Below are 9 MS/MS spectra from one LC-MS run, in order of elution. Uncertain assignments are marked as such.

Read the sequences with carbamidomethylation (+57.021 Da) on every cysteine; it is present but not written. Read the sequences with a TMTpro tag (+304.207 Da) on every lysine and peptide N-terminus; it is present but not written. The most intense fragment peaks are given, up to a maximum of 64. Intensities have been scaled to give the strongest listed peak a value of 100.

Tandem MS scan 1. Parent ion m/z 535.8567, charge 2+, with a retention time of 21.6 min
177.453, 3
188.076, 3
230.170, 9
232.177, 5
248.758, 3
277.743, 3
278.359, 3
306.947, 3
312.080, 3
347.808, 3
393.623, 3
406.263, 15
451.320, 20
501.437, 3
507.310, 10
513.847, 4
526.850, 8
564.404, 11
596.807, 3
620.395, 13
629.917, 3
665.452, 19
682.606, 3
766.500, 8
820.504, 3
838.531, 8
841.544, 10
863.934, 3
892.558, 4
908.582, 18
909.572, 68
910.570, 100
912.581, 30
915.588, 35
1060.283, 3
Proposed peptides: unidentified
Measured neutral mass: 1069.699 Da

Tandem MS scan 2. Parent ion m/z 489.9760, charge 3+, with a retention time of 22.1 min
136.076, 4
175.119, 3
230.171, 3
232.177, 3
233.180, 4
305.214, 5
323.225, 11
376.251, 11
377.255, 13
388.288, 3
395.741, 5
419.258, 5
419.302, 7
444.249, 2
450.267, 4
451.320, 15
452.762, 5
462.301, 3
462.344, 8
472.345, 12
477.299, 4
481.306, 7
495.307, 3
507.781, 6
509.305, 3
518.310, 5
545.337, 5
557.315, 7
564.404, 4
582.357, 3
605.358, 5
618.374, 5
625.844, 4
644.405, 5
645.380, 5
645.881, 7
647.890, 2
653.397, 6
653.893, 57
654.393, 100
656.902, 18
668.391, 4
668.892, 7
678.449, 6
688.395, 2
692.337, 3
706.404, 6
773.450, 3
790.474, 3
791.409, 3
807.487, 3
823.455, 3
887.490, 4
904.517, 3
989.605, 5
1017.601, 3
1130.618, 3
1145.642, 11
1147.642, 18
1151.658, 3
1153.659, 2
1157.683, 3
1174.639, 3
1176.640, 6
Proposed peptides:
1. RTVENIK - 0.90
Modifications: only the fixed ones | Calculated monoisotopic mass: 1466.9066 Da | Share of listed intensity explained: 16% | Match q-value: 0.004 | Measured neutral mass: 1466.906 Da | Residues whose order the peaks leave open: R1-V3
Fragment annotation: y1 at 451.320 | y3 at 678.449 | a6 at 989.605 | b4++ at 395.741 | b5++ at 452.762 | b3-NH3 at 644.405 | b2-NH3 at 545.337 | intact tag at 305.214 | b5-NH3 at 887.490 | y2 at 564.404 | b4 at 790.474 | y4 at 807.487 | b6++ at 509.305 | b5 at 904.517 | b4-NH3 at 773.450 | b6 at 1017.601 | b5-NH3++ at 444.249

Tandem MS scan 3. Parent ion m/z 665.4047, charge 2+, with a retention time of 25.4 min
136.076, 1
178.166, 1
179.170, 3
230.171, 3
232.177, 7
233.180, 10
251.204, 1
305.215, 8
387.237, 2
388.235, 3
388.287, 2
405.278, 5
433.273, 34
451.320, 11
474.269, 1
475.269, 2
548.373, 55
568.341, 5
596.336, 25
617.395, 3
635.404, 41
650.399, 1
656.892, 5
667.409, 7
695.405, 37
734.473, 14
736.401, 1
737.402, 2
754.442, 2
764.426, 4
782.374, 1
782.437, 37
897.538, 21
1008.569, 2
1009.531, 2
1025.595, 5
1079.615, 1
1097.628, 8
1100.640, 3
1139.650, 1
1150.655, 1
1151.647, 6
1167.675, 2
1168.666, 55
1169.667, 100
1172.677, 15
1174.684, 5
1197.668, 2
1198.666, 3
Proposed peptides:
1. YAGVSPK - 0.35
Measured neutral mass: 1328.795 Da
Fragment annotation: y2 at 548.373 | y3 at 635.404 | b5 at 782.437 | b4 at 695.405 | b3 at 596.336 | y4 at 734.473 | y1 at 451.320 | intact tag at 305.215 | a4 at 667.409 | prec-NH3++ at 656.892 | a3 at 568.341 | b5-H2O at 764.426 | y3-H2O at 617.395 | a5 at 754.442 | Y immonium at 136.076

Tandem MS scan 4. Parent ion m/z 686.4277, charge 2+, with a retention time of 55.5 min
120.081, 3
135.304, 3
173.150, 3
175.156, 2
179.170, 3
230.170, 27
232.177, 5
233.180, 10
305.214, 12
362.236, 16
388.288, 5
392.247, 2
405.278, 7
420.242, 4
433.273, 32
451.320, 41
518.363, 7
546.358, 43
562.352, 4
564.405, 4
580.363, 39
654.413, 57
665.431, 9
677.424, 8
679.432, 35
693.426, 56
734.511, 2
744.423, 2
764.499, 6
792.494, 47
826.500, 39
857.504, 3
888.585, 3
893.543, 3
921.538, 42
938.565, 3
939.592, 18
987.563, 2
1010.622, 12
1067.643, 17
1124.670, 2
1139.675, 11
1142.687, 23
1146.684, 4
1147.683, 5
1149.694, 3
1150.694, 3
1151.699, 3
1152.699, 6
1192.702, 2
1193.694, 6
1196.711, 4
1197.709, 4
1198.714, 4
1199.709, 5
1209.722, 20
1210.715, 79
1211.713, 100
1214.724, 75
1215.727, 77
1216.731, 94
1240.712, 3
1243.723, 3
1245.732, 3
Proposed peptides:
1. GALFVEK - 0.50
2. GAFLVEK - 0.05
These differ by one swap of neighbours.
Measured neutral mass: 1370.841 Da
Fragment annotation under the best match: b4 at 693.426 | b5 at 792.494 | b3 at 546.358 | b6 at 921.538 | y1 at 451.320 | y2 at 580.363 | y4 at 826.500 | y3 at 679.432 | b2 at 433.273 | y5 at 939.592 | b1 at 362.236 | intact tag at 305.214 | y6 at 1010.622 | a4 at 665.431 | prec-H2O++ at 677.424 | a3 at 518.363 | a2 at 405.278 | a5 at 764.499 | y2-H2O at 562.352 | a6 at 893.543 | F immonium at 120.081

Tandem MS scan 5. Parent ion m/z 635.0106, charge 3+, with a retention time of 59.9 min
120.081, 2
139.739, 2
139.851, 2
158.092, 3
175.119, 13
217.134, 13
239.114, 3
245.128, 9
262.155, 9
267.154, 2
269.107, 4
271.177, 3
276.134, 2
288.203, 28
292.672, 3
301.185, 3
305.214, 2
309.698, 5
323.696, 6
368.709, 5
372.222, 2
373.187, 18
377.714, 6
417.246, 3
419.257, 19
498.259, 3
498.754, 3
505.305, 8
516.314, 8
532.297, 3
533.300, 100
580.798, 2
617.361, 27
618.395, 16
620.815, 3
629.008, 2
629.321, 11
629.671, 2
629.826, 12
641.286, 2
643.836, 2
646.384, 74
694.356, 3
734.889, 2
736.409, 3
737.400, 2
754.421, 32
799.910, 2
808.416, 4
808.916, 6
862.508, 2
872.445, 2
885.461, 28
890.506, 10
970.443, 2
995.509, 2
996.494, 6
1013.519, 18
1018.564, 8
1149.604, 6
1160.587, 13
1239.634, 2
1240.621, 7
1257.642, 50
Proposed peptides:
1. NNIPFQMHTVELR - 0.99
Modifications: only the fixed ones | Calculated monoisotopic mass: 1902.0106 Da | Share of listed intensity explained: 93% | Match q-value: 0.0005 | Measured neutral mass: 1902.010 Da | Residues whose order the peaks leave open: none
Fragment annotation: b2 at 533.300 | b3 at 646.384 | y10 at 1257.642 | y6 at 754.421 | y2 at 288.203 | y7 at 885.461 | y5 at 617.361 | b1 at 419.257 | PFQ internal at 373.187 | y8 at 1013.519 | a3 at 618.395 | y1 at 175.119 | y9 at 1160.587 | PF-CO internal at 217.134 | y10++ iso1 at 629.826 | y10++ at 629.321 | b5 at 890.506 | PF internal at 245.128 | a2 at 505.305 | y4 at 516.314 | b6 at 1018.564 | y10-NH3 at 1240.621 | y8-NH3 at 996.494 | y6++ at 377.714 | b11++ iso1 at 808.916 | b7 at 1149.604 | y6-H2O++ at 368.709 | b11++ at 808.416 | MH internal at 269.107 | y3 at 417.246 | y1-NH3 at 158.092 | y8-H2O++ at 498.259 | y6-H2O at 736.409 | y8-NH3++ at 498.754 | y10-NH3++ at 620.815 | HT internal at 239.114 | b9++ at 694.356 | y2-NH3 at 271.177 | F immonium at 120.081 | y6-NH3 at 737.400 | y10-H2O at 1239.634 | prec-H2O+++ at 629.008 | y9++ at 580.798 | FQ internal at 276.134 | b8++ at 643.836 | a5 at 862.508 | y8-H2O at 995.509 | intact tag at 305.214 | PFQMH internal at 641.286 | b10-H2O++ at 734.889

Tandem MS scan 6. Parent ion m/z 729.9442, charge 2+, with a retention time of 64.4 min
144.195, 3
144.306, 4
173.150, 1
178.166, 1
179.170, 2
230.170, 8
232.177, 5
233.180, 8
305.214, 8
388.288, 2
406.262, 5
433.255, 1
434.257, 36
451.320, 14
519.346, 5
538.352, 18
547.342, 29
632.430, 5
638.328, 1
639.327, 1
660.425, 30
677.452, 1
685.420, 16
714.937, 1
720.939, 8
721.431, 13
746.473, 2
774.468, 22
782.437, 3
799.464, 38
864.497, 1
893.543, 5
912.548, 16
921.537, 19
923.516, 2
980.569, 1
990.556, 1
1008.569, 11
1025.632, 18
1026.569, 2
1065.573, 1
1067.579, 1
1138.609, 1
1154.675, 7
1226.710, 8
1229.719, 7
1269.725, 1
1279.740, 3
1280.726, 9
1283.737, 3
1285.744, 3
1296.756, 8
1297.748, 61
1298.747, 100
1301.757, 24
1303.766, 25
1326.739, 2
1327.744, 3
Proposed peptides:
1. ELINFSK - 0.99
Modifications: only the fixed ones | Calculated monoisotopic mass: 1457.8739 Da | Share of listed intensity explained: 51% | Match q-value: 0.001 | Measured neutral mass: 1457.874 Da | Residues whose order the peaks leave open: none
Fragment annotation: y4 at 799.464 | b1 at 434.257 | b3 at 660.425 | b2 at 547.342 | b4 at 774.468 | b5 at 921.537 | y6 at 1025.632 | y2 at 538.352 | y5 at 912.548 | y3 at 685.420 | y1 at 451.320 | prec-NH3++ at 721.431 | b6 at 1008.569 | intact tag at 305.214 | prec-H2O++ at 720.939 | a5 at 893.543 | a1 at 406.262 | a3 at 632.430 | a2 at 519.346 | y4-NH3 at 782.437 | a4 at 746.473 | a6 at 980.569 | b6-H2O at 990.556

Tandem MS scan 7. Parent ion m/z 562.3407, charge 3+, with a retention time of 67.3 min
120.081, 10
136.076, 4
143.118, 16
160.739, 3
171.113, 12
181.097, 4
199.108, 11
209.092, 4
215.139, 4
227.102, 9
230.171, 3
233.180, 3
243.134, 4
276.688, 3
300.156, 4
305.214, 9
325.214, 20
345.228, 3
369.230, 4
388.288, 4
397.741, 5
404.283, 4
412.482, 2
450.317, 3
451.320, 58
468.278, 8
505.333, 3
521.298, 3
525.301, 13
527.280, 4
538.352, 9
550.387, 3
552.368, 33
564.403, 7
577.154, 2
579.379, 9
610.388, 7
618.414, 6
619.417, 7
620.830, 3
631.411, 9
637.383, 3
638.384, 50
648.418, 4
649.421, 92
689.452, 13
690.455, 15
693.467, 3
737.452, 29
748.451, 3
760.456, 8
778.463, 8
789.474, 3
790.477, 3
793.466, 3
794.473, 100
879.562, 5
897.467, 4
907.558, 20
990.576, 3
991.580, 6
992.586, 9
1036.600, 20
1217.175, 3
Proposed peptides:
1. YGLVGLEPTK - 0.98
Modifications: only the fixed ones | Calculated monoisotopic mass: 1684.0057 Da | Share of listed intensity explained: 76% | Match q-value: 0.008 | Measured neutral mass: 1684.000 Da | Residues whose order the peaks leave open: none
Fragment annotation: b5 at 794.473 | y3 at 649.421 | y1 at 451.320 | b3 at 638.384 | y2 at 552.368 | b4 at 737.452 | y3++ at 325.214 | b6 at 907.558 | b7 at 1036.600 | GL-CO internal at 143.118 | b2 at 525.301 | GL internal at 171.113 | PT internal at 199.108 | EP internal at 227.102 | y3-H2O at 631.411 | intact tag at 305.214 | y4-H2O at 760.456 | y4 at 778.463 | b1 at 468.278 | a3 at 610.388 | a6 at 879.562 | GLE internal at 300.156 | EP-H2O internal at 209.092 | LE internal at 243.134 | Y immonium at 136.076 | PT-H2O internal at 181.097 | LE-CO internal at 215.139 | y2++ at 276.688

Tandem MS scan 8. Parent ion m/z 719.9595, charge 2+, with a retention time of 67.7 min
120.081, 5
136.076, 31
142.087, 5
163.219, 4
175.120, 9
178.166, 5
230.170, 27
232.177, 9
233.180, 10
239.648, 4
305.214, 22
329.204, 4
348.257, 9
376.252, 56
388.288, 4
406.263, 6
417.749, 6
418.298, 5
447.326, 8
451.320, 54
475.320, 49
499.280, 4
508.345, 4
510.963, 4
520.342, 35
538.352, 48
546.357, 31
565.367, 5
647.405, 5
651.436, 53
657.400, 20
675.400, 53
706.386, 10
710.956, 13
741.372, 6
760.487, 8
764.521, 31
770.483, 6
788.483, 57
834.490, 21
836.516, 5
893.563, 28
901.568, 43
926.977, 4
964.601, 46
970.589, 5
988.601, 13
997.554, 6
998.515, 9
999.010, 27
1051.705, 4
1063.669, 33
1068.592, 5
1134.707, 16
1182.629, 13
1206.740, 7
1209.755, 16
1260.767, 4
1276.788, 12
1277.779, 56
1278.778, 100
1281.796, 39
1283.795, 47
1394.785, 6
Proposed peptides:
1. AVAEILSK - 0.99
Modifications: only the fixed ones | Calculated monoisotopic mass: 1437.9052 Da | Share of listed intensity explained: 54% | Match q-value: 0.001 | Measured neutral mass: 1437.904 Da | Residues whose order the peaks leave open: none
Fragment annotation: b5 at 788.483 | b1 at 376.252 | y1 at 451.320 | b4 at 675.400 | y3 at 651.436 | b2 at 475.320 | y2 at 538.352 | y6 at 964.601 | b6 at 901.568 | y2-H2O at 520.342 | y7 at 1063.669 | y4 at 764.521 | b3 at 546.357 | y5 at 893.563 | intact tag at 305.214 | prec-H2O++ at 710.956 | b7 at 988.601 | a1 at 348.257 | a5 at 760.487 | a2 at 447.326 | a4 at 647.405 | b7-H2O at 970.589

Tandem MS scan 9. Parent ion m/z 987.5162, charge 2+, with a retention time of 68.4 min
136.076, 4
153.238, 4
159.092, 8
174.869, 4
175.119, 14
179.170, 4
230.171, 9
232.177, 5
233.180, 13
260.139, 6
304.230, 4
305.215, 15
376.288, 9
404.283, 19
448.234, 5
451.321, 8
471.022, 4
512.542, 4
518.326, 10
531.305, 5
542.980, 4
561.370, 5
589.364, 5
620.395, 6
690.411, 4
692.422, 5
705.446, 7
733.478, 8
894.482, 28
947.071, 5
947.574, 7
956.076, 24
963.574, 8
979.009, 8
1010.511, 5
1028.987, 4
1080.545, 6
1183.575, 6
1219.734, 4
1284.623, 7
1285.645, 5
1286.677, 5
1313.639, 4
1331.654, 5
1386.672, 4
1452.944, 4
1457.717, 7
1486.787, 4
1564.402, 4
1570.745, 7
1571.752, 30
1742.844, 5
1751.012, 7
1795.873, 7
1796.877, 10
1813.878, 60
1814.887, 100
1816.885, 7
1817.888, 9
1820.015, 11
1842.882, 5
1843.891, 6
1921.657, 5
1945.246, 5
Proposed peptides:
1. VNATTSSDSYIGLWR - 0.95
Modifications: only the fixed ones | Calculated monoisotopic mass: 1973.0179 Da | Share of listed intensity explained: 25% | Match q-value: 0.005 | Measured neutral mass: 1973.018 Da | Residues whose order the peaks leave open: S6-D8, S9-I11, G12-W14
Fragment annotation: y7 at 894.482 | b1 at 404.283 | intact tag at 305.215 | y1 at 175.119 | b2 at 518.326 | a1 at 376.288 | prec-NH3++ at 979.009 | W immonium at 159.092 | y11 at 1284.623 | y14 at 1570.745 | y10 at 1183.575 | b8 at 1080.545 | a3 at 561.370 | b3 at 589.364 | y4 at 531.305 | b4 at 690.411 | Y immonium at 136.076

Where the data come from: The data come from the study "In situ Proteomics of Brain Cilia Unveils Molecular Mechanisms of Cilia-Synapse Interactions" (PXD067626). This one is from Mus musculus. Experimental condition: extract: streptavidin-enriched biotinylated proteins; fraction: fraction 8. Digestion protease: trypsin. Peptide fragmentation: HCD.